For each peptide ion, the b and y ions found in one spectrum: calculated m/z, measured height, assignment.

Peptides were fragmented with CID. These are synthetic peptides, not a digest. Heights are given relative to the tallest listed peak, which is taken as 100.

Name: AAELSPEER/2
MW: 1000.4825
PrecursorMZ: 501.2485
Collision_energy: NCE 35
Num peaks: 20
143.081 2 b2
175.119 1 y1
265.632 5 y4(2+)
272.124 24 b3
304.162 3 y2
309.148 3 y5(2+)
365.690 1 y6(2+)
385.208 44 b4
430.211 32 y7(2+)
433.204 1 y3
465.730 5 y8(2+)
472.240 42 b5
530.257 76 y4
569.293 1 b6
617.289 100 y5
698.336 2 b7
730.373 37 y6
827.378 1 b8
859.416 12 y7
930.453 1 y8

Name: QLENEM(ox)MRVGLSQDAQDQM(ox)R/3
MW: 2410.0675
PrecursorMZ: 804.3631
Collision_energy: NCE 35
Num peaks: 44
242.150 5 b2
283.124 1 y4(2+)
322.154 18 y2
347.153 8 y5(2+)
371.193 7 b3
382.671 7 y6(2+)
440.185 3 y7(2+)
450.213 54 y3
485.235 4 b4
524.731 8 b8(2+)
547.730 31 y9(2+)
565.240 100 y4
574.265 18 b9(2+)
602.776 14 b10(2+)
604.272 22 y10(2+)
614.278 10 b5
632.783 42 y11(2+)
659.318 28 b11(2+)
682.317 31 y12(2+)
693.298 63 y5
702.834 31 b12(2+)
760.368 35 y13(2+)
761.313 38 b6
764.336 86 y6
766.863 47 b13(2+)
824.377 25 b14(2+)
859.895 27 b15(2+)
879.362 96 y7
899.406 52 y15(2+)
923.925 36 b16(2+)
963.927 21 y16(2+)
981.438 27 b17(2+)
1007.421 43 y8
1020.948 43 y17(2+)
1048.455 7 b8
1094.453 53 y9
1118.985 19 b19(2+)
1147.523 26 b9
1204.545 13 b10
1207.537 9 y10
1264.559 45 y11
1317.629 9 b11
1404.661 8 b12
1650.769 1 y14

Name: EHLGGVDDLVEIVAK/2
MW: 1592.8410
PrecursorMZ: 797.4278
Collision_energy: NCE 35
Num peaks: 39
218.150 1 y2
267.109 15 b2
317.218 11 y3
380.193 23 b3
386.252 1 y7(2+)
412.183 1 b8(2+)
430.302 11 y4
437.214 3 b4
468.725 1 b9(2+)
494.236 3 b5
501.279 1 y9(2+)
518.259 1 b10(2+)
559.345 16 y5
579.324 1 y11(2+)
582.780 2 b11(2+)
593.304 14 b6
607.835 1 y12(2+)
639.322 4 b12(2+)
658.413 9 y6
664.377 7 y13(2+)
688.856 1 b13(2+)
708.331 6 b7
724.375 1 b14(2+)
732.906 19 y14(2+)
771.497 15 y7
823.358 5 b8
886.524 21 y8
936.442 4 b9
1001.551 61 y9
1035.510 7 b10
1100.620 15 y10
1157.641 30 y11
1164.553 9 b11
1214.663 100 y12
1277.637 9 b12
1327.747 71 y13
1376.706 8 b13
1447.743 4 b14
1464.806 1 y14